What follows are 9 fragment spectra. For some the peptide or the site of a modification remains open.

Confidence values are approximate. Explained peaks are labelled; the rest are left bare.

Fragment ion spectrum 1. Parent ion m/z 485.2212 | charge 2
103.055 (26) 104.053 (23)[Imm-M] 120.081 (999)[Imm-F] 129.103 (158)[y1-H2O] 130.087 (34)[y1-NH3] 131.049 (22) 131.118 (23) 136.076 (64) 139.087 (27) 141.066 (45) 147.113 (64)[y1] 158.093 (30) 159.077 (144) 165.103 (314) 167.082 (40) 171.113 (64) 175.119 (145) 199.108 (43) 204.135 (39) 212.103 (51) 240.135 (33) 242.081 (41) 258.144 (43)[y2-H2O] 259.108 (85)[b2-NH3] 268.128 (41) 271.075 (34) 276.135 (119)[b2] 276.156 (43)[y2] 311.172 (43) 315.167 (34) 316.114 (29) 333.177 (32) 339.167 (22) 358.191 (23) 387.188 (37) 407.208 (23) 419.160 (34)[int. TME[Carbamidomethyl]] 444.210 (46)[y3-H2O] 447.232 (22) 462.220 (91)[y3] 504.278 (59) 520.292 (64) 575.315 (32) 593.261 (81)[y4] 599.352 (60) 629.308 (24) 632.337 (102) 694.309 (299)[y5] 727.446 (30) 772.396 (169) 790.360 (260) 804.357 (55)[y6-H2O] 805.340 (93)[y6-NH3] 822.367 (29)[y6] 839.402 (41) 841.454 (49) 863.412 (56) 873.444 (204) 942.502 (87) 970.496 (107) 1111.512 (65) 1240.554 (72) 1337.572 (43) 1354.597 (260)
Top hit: FQTME[Carbamidomethyl]EK
Confidence: low
Other possibilities: FQTMEE[Carbamidomethyl]K (very low)

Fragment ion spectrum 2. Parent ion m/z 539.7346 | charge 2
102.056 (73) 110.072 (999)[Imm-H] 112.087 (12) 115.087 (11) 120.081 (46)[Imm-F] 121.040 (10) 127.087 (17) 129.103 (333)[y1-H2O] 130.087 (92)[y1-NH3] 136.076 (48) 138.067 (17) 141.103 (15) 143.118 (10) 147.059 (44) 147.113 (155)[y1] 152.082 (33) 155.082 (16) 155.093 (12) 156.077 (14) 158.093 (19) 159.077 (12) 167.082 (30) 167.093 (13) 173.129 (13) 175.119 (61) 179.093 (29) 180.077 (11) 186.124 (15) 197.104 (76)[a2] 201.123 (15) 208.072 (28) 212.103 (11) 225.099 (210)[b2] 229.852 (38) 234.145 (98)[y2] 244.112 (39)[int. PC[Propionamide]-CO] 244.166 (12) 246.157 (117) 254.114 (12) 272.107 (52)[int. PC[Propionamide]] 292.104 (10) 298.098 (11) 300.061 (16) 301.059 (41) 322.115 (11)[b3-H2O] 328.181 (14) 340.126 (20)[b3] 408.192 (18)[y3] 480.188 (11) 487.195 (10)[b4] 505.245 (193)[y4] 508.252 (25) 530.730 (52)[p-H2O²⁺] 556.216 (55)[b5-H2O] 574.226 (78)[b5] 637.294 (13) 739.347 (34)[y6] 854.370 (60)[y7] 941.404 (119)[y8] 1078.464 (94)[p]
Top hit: HSDFSPC[Propionamide]SK
Confidence: high
Formula: C45H67N13O16S
Share of listed intensity explained: 76%
Protein's organism: Mus musculus

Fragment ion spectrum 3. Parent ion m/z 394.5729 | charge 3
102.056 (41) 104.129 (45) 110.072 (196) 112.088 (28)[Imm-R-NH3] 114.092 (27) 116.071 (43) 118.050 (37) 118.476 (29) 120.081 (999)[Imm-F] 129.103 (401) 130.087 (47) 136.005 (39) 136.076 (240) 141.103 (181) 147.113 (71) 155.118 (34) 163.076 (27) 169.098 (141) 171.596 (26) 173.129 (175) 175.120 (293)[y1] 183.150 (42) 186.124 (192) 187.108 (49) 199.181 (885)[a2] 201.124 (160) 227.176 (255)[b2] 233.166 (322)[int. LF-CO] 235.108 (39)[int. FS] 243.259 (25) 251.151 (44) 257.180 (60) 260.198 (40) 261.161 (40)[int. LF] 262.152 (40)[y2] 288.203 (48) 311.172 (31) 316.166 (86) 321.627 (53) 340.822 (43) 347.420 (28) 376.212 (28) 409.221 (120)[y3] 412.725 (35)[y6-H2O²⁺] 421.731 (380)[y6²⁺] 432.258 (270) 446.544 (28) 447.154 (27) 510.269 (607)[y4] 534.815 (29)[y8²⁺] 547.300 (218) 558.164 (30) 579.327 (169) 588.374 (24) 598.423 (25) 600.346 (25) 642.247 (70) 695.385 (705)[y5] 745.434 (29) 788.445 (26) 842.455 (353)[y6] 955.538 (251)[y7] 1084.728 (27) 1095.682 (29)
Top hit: LLLFK[Carbamidomethyl]TFSR
Confidence: high
Formula: C57H92N14O13
Share of listed intensity explained: 59%
Protein's organism: Mus musculus

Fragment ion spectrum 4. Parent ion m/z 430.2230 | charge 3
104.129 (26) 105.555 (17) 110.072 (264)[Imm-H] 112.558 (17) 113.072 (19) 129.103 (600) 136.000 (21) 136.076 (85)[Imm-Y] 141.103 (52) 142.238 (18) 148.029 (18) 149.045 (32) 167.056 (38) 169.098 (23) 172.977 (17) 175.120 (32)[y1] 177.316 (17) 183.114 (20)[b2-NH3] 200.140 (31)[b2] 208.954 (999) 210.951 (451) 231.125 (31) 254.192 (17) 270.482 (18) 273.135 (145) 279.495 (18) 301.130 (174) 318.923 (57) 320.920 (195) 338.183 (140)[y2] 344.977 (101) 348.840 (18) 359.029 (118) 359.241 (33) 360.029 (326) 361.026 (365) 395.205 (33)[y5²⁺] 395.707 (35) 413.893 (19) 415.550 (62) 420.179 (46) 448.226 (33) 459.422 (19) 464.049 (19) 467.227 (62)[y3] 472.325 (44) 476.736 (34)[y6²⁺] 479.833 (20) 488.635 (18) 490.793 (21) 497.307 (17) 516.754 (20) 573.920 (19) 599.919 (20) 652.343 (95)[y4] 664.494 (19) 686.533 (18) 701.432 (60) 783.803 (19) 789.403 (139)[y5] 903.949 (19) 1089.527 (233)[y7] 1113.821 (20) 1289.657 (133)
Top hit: AKHYHK[Carbamidomethyl]EYR
Confidence: moderate

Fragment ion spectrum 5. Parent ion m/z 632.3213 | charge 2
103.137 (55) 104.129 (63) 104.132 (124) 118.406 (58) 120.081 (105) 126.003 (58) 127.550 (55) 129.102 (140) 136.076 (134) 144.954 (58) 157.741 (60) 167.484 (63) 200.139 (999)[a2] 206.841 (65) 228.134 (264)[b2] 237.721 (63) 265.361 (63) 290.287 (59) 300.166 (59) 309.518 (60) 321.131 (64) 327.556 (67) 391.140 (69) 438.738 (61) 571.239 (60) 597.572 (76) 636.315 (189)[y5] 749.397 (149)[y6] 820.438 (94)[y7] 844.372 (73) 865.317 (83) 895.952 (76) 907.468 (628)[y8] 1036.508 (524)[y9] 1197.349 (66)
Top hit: NIESALSC[Carbamidomethyl]LSR[Methyl]
Confidence: high
Formula: C51H90N16O19S
Share of listed intensity explained: 58%
Protein's organism: Mus musculus

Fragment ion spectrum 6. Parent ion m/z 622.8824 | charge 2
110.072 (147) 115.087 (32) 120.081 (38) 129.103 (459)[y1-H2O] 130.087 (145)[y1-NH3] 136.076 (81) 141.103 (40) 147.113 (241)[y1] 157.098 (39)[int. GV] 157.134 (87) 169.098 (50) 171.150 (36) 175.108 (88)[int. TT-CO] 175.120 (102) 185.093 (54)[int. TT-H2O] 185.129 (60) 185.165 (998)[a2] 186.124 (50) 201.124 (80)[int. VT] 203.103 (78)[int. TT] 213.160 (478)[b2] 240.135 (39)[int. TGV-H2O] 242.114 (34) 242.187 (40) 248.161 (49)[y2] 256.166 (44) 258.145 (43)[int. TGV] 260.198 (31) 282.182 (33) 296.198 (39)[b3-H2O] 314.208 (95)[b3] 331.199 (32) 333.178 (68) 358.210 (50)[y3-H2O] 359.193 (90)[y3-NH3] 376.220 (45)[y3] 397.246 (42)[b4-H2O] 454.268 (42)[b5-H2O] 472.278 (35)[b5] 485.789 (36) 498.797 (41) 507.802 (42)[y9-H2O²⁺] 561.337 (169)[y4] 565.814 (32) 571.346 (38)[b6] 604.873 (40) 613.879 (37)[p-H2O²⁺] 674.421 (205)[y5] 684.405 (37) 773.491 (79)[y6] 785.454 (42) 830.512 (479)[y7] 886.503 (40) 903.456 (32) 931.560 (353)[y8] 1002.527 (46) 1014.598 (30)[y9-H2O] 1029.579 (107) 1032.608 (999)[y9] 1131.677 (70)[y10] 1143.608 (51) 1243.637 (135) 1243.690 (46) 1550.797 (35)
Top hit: LVTTGVLK[Carbamidomethyl]QTK
Confidence: high
Formula: C55H101N15O17
Share of listed intensity explained: 77%

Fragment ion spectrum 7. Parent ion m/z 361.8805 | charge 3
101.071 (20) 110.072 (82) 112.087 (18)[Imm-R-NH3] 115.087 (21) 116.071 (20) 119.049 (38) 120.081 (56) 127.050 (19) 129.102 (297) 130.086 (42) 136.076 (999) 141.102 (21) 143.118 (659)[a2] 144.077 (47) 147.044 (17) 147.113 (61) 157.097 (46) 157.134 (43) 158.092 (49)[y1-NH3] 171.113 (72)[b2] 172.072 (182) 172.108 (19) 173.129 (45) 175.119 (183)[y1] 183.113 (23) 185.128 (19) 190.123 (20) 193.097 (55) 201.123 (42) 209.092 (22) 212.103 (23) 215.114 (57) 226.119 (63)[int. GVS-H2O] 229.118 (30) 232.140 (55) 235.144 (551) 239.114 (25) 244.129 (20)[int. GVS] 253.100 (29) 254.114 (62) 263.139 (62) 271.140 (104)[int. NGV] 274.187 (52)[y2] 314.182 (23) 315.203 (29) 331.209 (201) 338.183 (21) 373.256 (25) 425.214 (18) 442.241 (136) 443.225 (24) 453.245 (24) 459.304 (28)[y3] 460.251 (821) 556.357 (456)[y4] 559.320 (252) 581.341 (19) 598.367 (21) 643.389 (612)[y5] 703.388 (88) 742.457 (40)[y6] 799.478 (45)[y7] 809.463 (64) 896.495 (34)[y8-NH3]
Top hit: GINGVSPK[Carbamidomethyl]VR
Confidence: low

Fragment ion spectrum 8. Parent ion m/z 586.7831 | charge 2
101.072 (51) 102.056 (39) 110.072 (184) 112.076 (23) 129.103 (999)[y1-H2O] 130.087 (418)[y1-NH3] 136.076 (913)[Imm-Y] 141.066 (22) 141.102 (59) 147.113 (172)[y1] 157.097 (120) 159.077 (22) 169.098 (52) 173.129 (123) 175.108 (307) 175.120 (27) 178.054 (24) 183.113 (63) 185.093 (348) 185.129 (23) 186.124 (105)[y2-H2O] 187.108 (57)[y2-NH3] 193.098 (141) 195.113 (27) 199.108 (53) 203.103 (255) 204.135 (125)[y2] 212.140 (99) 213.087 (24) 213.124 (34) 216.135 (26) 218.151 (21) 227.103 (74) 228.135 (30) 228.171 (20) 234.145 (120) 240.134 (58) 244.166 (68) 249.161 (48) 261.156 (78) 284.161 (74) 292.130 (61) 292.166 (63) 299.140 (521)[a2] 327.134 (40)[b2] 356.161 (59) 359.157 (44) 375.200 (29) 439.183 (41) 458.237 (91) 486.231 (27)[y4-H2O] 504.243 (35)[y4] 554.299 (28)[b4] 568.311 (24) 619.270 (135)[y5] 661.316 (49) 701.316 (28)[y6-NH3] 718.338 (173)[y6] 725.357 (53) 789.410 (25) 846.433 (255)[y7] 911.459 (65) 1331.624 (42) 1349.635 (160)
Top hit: YYKVDE[Carbamidomethyl]NGK
Confidence: low

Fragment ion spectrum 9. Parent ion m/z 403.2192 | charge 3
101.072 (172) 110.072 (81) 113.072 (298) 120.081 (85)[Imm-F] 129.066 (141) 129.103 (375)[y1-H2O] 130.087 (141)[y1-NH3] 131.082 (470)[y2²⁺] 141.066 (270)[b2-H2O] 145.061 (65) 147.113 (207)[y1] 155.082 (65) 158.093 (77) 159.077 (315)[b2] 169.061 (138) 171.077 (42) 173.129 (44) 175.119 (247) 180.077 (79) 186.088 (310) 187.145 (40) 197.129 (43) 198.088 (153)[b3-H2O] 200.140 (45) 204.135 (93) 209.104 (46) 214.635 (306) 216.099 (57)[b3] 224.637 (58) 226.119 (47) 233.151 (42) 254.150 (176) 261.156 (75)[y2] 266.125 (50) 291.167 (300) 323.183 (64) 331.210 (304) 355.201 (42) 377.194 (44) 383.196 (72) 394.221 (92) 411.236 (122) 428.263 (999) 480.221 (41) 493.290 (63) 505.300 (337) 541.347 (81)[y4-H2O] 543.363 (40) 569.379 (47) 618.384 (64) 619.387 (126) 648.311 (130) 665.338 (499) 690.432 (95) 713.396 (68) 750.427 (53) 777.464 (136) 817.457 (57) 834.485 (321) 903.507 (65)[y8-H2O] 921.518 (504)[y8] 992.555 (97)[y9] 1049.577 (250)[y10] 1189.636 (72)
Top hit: GTGAAGSFK[Carbamidomethyl]LNK
Confidence: low

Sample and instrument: The sample derives from Mus musculus. Proteins were proteolysed with trypsin. For these measurements the instrument was Q Exactive HF. Peaks come from MaxQuant's processed lists, in which most multiply charged fragments are given as 1+.